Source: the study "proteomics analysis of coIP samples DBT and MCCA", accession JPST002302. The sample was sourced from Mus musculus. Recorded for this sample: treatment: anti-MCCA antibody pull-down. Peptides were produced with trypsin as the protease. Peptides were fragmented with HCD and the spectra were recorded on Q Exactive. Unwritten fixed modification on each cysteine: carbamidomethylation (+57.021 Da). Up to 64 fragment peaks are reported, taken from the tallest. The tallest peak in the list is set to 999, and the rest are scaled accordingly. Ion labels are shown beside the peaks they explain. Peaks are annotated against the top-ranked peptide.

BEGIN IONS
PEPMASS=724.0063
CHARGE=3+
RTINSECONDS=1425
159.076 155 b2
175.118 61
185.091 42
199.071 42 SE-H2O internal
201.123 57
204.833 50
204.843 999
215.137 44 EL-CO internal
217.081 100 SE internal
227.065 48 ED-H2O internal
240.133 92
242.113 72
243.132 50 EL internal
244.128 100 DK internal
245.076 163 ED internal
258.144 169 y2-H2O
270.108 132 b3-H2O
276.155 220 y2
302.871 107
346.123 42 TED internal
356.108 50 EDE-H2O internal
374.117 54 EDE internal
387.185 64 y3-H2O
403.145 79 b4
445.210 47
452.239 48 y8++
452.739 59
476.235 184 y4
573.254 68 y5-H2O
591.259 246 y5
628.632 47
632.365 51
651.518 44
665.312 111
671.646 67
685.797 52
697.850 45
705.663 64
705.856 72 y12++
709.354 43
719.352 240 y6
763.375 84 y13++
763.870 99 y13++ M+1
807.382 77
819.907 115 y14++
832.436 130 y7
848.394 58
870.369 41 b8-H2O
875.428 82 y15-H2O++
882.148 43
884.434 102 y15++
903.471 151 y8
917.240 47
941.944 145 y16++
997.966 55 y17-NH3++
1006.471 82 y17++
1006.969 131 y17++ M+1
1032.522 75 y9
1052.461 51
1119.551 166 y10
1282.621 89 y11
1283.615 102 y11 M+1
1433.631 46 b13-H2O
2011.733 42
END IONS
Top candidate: GTEDELDKYSEALKDAQ[Deamidated]EK (prob. 0.95)
Monoisotopic mass: 2168.9961 Da
Residues whose order the peaks leave open: G1-T2, A16-Q17, E18-K19